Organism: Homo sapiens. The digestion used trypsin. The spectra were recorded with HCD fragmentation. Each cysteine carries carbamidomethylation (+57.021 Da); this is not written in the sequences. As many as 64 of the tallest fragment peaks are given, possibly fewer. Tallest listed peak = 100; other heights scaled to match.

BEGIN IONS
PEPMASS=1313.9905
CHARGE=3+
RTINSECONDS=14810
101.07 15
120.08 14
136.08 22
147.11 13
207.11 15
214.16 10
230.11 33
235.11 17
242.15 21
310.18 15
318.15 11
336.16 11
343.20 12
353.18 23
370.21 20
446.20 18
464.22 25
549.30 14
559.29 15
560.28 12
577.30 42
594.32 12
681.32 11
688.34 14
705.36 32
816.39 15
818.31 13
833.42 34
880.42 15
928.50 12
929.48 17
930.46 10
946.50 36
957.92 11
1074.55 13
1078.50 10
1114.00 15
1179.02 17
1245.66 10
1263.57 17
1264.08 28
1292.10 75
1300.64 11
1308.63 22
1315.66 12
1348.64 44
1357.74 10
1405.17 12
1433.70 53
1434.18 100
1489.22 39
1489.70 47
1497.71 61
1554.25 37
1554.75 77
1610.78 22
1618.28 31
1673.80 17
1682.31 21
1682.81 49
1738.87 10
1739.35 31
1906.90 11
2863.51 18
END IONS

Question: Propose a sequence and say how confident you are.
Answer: YATQLQQIQGLIGGLEAQLSELRCEMEAQNQEYK
Chance of being right: 0.99

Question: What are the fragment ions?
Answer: 147.11 y1 | 310.18 y2 | 681.32 y5 | 880.42 y7 | 957.92 y15(2+) | 1078.50 y17(2+) | 1114.00 y18(2+) | 1263.57 y21(2+) | 1292.10 y22(2+) | 1348.64 y23(2+) | 1405.17 y24(2+) | 1433.70 y25(2+) | 1497.71 y26(2+) | 1554.25 y27(2+) | 1618.28 y28(2+) | 1682.31 y29(2+) | 1738.87 y30(2+) | 235.11 b2 | 336.16 b3 | 464.22 b4 | 577.30 b5 | 705.36 b6 | 833.42 b7 | 946.50 b8 | 1074.55 b9 | 1357.74 b12 | 1489.22 y26-NH3(2+) | 1673.80 y29-NH3(2+) | 318.15 b3-H2O | 446.20 b4-H2O | 559.29 b5-H2O | 560.28 b5-NH3 | 688.34 b6-NH3 | 816.39 b7-NH3 | 928.50 b8-H2O | 929.48 b8-NH3 | 207.11 a2 | 549.30 a5 | 214.16 int. QL-CO | 230.11 int. TQ | 242.15 int. QL | 343.20 int. TQL | 370.21 int. QLQ | 101.07 Imm-Q | 136.08 Imm-Y | 1264.08 y21(2+) isotope | 1554.75 y27(2+) isotope | 1682.81 y29(2+) isotope

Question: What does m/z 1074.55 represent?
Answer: The ion observed at m/z 1074.55 is b9. It represents the first 9 residues (YATQLQQIQ), charge 1+.

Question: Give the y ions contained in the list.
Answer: y1, y2, y5, y7, y15, y17, y18, y21, y22, y23, y24, y25, y26, y27, y28, y29 and y30.

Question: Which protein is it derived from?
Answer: Keratin, type I cytoskeletal 15 (KRT15, P19012), residues 357 to 390.